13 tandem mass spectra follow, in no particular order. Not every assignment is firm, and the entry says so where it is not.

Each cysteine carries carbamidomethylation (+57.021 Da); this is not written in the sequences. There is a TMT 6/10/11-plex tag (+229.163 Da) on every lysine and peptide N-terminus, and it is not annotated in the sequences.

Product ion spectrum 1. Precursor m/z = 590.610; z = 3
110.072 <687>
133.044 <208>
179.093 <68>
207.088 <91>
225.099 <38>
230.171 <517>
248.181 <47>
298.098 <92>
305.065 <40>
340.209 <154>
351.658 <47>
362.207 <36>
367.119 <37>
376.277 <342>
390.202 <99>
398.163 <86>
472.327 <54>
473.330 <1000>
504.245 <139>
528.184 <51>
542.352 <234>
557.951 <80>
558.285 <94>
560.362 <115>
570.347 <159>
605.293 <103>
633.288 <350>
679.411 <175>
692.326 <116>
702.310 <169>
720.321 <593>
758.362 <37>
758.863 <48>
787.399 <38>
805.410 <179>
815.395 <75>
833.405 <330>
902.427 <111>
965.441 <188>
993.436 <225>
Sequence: CNESLCHS[+79.9663]PK (confidence 99%)
Peaks accounted for:
473.330,y2+
110.072,immonium H
720.321,b4+
230.171,tag ion
633.288,b3+
376.277,y1+
833.405,b5+
542.352,y3-H3PO4+
993.436,b6+
133.044,immonium C(cam)
965.441,a6+
805.410,a5+
679.411,y4-H3PO4+
702.310,b4-H2O+
340.209,y4-H3PO4++
504.245,b2+
692.326,a4+
605.293,a3+
390.202,b1+
558.285,parent-H3PO4+++ 13C
298.098,internal CH
557.951,parent-H3PO4+++
815.395,b5-H2O+
305.065,internal HS[+79.9663]
362.207,a1+

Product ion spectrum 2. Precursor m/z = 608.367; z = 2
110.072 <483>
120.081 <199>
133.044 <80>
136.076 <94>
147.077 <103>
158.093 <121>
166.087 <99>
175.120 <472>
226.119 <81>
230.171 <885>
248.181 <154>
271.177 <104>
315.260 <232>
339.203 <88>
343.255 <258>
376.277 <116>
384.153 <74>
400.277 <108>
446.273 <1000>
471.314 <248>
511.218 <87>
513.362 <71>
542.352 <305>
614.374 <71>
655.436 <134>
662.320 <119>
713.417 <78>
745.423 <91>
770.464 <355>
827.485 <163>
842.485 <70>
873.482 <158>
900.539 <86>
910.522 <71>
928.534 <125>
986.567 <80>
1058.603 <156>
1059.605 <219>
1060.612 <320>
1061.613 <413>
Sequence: IAVQQ[+0.9840]GTLR (confidence 80%); alternatively IAVQ[+0.9840]QGTLR (confidence 15%)
Positional isomers that this scan does not fully resolve.
Peaks accounted for, taking the likeliest candidate:
446.273,y4+
230.171,tag ion
175.120,y1+
770.464,b5+
343.255,b1+
315.260,a1+
827.485,b6+
873.482,y8+
928.534,b7+
158.093,y1-NH3+
271.177,y2-NH3+
900.539,a7+
513.362,b3+
910.522,b7-H2O+

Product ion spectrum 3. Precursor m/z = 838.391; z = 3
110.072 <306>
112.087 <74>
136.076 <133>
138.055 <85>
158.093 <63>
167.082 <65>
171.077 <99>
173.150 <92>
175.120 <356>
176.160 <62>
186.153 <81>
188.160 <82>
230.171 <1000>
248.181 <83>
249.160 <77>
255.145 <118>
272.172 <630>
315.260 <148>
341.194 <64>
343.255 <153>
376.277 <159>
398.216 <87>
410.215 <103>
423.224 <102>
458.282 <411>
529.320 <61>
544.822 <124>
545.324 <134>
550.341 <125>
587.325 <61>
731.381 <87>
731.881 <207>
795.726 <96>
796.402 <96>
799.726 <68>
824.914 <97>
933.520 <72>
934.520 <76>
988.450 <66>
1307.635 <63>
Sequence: unknown

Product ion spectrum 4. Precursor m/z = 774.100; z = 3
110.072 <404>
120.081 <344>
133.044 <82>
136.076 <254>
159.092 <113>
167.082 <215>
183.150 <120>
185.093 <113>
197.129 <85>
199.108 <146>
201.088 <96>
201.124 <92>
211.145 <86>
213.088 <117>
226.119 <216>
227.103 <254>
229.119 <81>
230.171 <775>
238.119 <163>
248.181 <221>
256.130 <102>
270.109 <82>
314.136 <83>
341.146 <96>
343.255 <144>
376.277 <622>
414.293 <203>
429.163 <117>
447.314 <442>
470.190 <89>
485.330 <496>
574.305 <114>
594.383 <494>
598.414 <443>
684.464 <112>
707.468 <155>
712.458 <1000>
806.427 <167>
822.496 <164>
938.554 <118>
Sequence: LAALNPESN[+0.9840]TSGLDIFAK (confidence 99%)
Peaks accounted for:
712.458,b5+
230.171,tag ion
376.277,y1+
485.330,b3+
594.383,y3+
598.414,b4+
447.314,y2+
120.081,immonium F
227.103,internal PE
414.293,b2+
822.496,y5+
707.468,y4+
199.108,internal PE-CO
343.255,b1+
938.554,b7+
429.163,internal PESN[+0.9840]
684.464,a5+
341.146,internal NPE
201.124,internal LD-CO
314.136,internal PES
229.119,internal LD

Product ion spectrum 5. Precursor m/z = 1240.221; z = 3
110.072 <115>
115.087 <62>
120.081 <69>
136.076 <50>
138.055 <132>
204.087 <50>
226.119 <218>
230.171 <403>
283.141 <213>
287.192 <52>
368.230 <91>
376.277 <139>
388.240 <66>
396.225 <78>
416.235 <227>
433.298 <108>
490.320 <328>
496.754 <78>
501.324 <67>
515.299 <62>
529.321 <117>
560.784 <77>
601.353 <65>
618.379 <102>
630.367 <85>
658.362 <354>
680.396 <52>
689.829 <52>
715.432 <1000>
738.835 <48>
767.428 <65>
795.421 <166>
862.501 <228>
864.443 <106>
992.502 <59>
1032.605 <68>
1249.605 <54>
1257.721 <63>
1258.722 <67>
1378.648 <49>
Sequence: GELEHS[+79.9663]QQEEDGEEAM[+15.9949]VGT[+79.9663]PQGLFPQGGK (confidence 99%)
Peaks accounted for:
715.432,y5+
230.171,tag ion
658.362,b4+
490.320,y3+
862.501,y6+
416.235,b2+
226.119,internal PQ
283.141,internal PQG
795.421,b5+
376.277,y1+
529.321,b3+
110.072,immonium H
433.298,y2+
864.443,b6-H3PO4+
618.379,y4+
630.367,a4+
396.225,internal PQGL
496.754,b7-H3PO4++
560.784,b8-H3PO4++
120.081,immonium F
1032.605,y8+
501.324,a3+
1258.722,y10+ 13C
388.240,a2+
601.353,y4-NH3+
767.428,a5+
1257.721,y10+
992.502,b7-H3PO4+
1249.605,b9-H3PO4+
689.829,b10-H3PO4++
287.192,b1+
1378.648,b10-H3PO4+

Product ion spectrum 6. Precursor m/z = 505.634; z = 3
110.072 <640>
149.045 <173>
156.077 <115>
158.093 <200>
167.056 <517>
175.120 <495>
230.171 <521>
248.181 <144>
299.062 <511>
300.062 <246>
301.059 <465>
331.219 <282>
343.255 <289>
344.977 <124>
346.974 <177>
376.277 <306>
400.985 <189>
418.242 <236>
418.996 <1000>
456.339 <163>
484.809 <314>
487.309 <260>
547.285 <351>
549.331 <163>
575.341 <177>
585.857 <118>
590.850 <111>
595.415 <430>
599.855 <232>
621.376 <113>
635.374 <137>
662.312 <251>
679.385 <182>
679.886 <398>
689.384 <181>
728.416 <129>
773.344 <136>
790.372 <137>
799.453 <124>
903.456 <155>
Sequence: LLRLQN[+0.9840]ETAAR (confidence 99%)
Peaks accounted for:
230.171,tag ion
175.120,y1+
595.415,b3-NH3+
547.285,y5+
484.809,b6++
343.255,b1+
662.312,y6+
418.242,y4+
599.855,b8++
158.093,y1-NH3+
549.331,b7++
456.339,b2+
903.456,y8+
635.374,b9++
790.372,y7+
773.344,y7-NH3+
590.850,b8-H2O++

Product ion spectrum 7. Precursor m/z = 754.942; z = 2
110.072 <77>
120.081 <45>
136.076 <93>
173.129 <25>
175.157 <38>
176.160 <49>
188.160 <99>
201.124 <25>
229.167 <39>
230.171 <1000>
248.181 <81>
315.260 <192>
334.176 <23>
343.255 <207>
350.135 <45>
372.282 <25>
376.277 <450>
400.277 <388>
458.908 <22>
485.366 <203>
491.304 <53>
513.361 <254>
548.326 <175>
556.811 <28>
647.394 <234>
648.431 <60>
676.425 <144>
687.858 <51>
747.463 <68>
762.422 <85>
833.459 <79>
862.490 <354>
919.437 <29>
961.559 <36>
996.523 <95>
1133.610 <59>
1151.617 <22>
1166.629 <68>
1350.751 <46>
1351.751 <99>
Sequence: LGIYADVGN[+0.9840]K (confidence 99%)
Peaks accounted for:
230.171,tag ion
376.277,y1+
400.277,b2+
862.490,b6+
513.361,b3+
647.394,y4+
343.255,b1+
485.366,a3+
315.260,a1+
548.326,y3+
676.425,b4+
996.523,y7+
136.076,immonium Y
762.422,y5+
833.459,y6+
747.463,b5+
1166.629,y9+
648.431,a4+
1133.610,b9+
491.304,y2+
350.135,internal YAD
961.559,b7+
372.282,a2+
334.176,internal GIY

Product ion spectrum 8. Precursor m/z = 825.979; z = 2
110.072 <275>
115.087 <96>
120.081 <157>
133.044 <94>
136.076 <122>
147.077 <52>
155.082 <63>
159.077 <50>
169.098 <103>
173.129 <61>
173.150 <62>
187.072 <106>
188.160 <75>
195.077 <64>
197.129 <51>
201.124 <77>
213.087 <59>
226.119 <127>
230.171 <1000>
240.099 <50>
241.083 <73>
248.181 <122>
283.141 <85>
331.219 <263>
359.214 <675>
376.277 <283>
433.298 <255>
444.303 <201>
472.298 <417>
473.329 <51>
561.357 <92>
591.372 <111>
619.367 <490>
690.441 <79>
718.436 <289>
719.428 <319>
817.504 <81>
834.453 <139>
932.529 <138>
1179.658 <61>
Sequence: EIFVVN[+0.9840]GTQGK (confidence 99%)
Peaks accounted for:
230.171,tag ion
359.214,b1+
619.367,b3+
472.298,b2+
719.428,y5+
718.436,b4+
376.277,y1+
331.219,a1+
433.298,y2+
444.303,a2+
120.081,immonium F
834.453,y6+
932.529,b6+
591.372,a3+
561.357,y3+
817.504,b5+
690.441,a4+
1179.658,y9+
159.077,internal GT

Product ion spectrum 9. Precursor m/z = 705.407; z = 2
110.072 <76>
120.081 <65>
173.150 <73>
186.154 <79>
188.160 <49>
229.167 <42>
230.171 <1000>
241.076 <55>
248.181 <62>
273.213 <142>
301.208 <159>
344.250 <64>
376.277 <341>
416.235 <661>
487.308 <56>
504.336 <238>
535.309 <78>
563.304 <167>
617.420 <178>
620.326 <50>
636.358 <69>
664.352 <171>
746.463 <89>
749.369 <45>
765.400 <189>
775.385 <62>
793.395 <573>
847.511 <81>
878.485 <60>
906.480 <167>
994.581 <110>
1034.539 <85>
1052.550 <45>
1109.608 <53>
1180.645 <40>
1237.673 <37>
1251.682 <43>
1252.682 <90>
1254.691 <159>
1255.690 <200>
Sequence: AVYN[+0.9840]N[+0.9840]IQK (confidence 99%)
Peaks accounted for:
230.171,tag ion
793.395,b5+
376.277,y1+
504.336,y2+
765.400,a5+
617.420,y3+
906.480,b6+
301.208,b1+
273.213,a1+
1034.539,b7+
775.385,b5-H2O+
878.485,a6+
487.308,y2-NH3+
1109.608,y7+

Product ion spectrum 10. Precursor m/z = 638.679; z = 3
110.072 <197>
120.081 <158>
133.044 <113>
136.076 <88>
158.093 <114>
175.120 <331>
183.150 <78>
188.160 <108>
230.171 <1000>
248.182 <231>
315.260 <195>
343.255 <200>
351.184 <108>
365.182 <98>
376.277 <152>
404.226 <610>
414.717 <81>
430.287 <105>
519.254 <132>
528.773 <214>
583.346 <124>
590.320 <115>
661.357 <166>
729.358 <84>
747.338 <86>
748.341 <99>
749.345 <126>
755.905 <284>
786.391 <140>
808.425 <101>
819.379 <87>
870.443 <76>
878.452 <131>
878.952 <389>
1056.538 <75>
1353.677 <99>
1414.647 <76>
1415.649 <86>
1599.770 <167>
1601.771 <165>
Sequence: LSCAFKTEN[+0.9840]QTR (confidence 98%)
Peaks accounted for:
230.171,tag ion
404.226,y3+
175.120,y1+
755.905,b9++
343.255,b1+
315.260,a1+
661.357,b4+
120.081,immonium F
786.391,y11++
519.254,y4+
749.345,y6+
583.346,b6++
590.320,b3+
158.093,y1-NH3+
133.044,immonium C(cam)
430.287,b2+
808.425,b5+

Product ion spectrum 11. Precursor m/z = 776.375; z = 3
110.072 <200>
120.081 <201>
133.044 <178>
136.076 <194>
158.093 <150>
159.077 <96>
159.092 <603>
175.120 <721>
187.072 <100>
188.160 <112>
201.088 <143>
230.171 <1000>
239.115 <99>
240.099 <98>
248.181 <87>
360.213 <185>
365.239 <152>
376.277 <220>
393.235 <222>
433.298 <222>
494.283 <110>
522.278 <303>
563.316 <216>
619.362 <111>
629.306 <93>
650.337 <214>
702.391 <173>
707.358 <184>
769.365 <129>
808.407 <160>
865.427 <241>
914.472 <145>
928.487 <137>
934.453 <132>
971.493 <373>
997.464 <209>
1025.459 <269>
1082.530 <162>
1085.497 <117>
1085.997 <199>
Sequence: YEQGTGCWQGPN[+0.9840]RSTTVR (confidence 95%)
Peaks accounted for:
230.171,tag ion
175.120,y1+
159.092,immonium W
971.493,y9-NH3+
522.278,b2+
1025.459,b7+
865.427,b6+
393.235,b1+
563.316,y5+
650.337,b3+
997.464,a7+
136.076,immonium Y
360.213,y6++
707.358,b4+
133.044,immonium C(cam)
702.391,y6-NH3+
808.407,b5+
365.239,a1+
158.093,y1-NH3+
914.472,y8-NH3+
494.283,a2+
159.077,internal GT

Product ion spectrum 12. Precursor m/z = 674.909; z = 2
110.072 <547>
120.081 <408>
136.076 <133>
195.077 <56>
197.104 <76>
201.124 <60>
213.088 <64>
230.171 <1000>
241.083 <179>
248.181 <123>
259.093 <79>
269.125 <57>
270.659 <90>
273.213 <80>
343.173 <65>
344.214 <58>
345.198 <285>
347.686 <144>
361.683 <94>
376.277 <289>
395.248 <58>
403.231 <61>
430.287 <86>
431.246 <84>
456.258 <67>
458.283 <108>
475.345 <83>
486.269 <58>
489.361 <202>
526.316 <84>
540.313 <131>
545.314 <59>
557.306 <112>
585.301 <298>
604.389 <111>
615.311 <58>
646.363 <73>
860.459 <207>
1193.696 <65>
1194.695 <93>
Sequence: N[+0.9840]LSSIDLK (confidence 99%)
Peaks accounted for:
230.171,tag ion
376.277,y1+
345.198,b1+
860.459,b6+
489.361,y2+
604.389,y3+
458.283,b2+
430.287,a2+
545.314,b3+

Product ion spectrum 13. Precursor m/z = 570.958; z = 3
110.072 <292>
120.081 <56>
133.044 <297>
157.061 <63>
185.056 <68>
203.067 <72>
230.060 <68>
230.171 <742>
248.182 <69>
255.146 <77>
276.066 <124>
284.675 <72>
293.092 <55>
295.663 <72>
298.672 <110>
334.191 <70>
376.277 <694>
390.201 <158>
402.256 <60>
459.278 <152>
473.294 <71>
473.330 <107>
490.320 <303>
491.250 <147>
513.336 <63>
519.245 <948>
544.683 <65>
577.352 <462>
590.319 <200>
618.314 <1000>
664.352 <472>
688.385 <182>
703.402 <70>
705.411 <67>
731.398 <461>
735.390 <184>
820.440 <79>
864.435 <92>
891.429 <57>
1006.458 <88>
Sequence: CEVLCN[+0.9840]QSNK (confidence 98%)
Peaks accounted for:
618.314,b3+
519.245,b2+
230.171,tag ion
376.277,y1+
577.352,y3+
731.398,b4+
490.320,y2+
133.044,immonium C(cam)
590.319,a3+
688.385,y4-NH3+
390.201,b1+
491.250,a2+
276.066,internal CN[+0.9840]
1006.458,b6+
820.440,y5+
473.294,y2-NH3+
703.402,a4+
705.411,y4+
891.429,b5+

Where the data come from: Origin (species): Mus musculus. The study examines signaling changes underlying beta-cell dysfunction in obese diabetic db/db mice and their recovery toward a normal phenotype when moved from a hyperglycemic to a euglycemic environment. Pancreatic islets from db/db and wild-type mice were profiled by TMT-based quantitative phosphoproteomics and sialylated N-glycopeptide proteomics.